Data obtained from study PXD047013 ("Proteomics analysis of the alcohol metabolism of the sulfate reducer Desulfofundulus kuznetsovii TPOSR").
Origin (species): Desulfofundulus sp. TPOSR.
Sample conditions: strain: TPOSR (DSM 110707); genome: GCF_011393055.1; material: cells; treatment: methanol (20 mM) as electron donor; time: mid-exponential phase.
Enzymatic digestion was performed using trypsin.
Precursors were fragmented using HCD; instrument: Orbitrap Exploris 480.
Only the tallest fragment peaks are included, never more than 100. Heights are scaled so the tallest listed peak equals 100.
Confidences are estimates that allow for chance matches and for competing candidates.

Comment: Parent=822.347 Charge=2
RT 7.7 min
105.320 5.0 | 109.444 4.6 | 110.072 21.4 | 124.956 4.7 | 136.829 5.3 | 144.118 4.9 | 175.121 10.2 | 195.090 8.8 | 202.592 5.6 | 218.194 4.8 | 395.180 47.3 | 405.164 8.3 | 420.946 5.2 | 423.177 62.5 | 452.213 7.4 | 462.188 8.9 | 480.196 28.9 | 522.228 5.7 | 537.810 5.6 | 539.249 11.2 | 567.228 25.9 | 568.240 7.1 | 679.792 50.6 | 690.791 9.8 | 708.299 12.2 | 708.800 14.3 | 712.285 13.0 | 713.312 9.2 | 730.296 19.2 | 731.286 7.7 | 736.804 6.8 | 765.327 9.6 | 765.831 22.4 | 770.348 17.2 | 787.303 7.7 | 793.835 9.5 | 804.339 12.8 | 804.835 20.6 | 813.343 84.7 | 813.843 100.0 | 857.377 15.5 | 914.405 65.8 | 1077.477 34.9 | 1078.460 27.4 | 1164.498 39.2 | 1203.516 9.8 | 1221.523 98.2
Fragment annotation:
  175.121 y1 +R
  539.249 y5
  713.312 y7 +SS
  770.348 y8 +G
  857.377 y9 +S
  914.405 y10 +G
  1077.477 y11 +Y
  1164.498 y12 +S
  1221.523 y13 +G
  679.792 y14²⁺ +H
  708.299 y15²⁺ +G
  736.804 y16²⁺ +G
  765.327 y17²⁺ +G
  793.835 y18²⁺ +G
  423.177 b6
  480.196 b7 +G
  567.228 b8 +S
  730.296 b9 +Y
  787.303 b10 +G
  522.228 y5-NH3
  1203.516 y13-H2O
  405.164 b6-H2O
  462.188 b7-H2O
  712.285 b9-H2O
  395.180 a6
  813.343 parent-H2O²⁺
  813.843 parent-NH3²⁺
  195.090 GH internal
  110.072 imm H
  708.800 y15²⁺+i
Top hit: GGGGGHGSYGSGSSSGGYR [secure, 99%]
PTMs: none | Elemental formula: C65H94N24O27 | Monoisotopic mass: 1642.6720 Da | Share of listed intensity explained: 84% | Bonds covered: 14 of 18 | Protein: Keratin, type II cytoskeletal 1 (KRT1, P04264) | Neutral mass: 1642.679 Da | Peptide ends: one end was not made by the enzyme